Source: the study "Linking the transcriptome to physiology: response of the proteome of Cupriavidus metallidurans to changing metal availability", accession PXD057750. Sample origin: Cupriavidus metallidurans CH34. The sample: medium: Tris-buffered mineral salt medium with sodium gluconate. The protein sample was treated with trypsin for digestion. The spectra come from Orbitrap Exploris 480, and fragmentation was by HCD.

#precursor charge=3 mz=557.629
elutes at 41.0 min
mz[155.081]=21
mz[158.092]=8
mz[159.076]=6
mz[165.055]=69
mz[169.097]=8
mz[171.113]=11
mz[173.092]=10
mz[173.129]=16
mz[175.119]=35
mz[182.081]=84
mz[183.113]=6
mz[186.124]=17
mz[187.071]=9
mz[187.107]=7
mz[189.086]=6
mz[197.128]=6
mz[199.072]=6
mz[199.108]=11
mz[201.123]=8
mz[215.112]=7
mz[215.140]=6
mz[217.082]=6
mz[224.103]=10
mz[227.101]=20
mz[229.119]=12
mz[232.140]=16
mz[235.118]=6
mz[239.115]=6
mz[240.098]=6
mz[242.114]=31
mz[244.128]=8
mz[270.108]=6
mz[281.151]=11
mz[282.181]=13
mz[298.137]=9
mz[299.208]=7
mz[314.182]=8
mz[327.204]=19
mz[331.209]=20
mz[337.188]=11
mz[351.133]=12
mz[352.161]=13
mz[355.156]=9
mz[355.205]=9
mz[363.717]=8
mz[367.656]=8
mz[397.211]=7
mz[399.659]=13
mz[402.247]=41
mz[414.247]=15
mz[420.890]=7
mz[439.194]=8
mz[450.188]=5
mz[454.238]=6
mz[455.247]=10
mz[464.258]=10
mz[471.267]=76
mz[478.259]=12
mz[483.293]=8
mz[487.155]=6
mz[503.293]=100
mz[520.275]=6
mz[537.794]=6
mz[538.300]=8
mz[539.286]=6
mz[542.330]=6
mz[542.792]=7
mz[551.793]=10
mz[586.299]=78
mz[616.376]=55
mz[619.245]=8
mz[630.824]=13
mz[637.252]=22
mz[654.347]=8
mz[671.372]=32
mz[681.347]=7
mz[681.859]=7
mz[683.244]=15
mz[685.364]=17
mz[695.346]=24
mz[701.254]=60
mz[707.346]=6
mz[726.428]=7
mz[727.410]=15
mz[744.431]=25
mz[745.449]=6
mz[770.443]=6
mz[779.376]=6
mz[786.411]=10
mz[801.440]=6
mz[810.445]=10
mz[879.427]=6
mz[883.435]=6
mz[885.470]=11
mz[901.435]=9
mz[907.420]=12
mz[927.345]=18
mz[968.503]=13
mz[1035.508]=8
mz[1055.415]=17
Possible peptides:
1) LK(cam)SGVEVDTVDGPAAR: medium, 75%
2) (cam)-LKSGVEVDTVDGPAAR: very low, 15%
The site of the modification is ambiguous.
Organism: Cupriavidus metallidurans; Precursor neutral mass: 1669.865 Da
Assignments under the best match: y1-NH3 (158.092); y1 (175.119); internal SGV (244.128); internal DGP (270.108); b2-NH3 (282.181); b2 (299.208); y4 (414.247); y5-NH3 (454.238); y5 (471.267); b5 (542.330); y6 (586.299); b6-NH3 (654.347); b6 (671.372); y7 (685.364); b7 (770.443); y8 (786.411); y9-H2O (883.435); b8 (885.470); y9 (901.435); b9-H2O (968.503)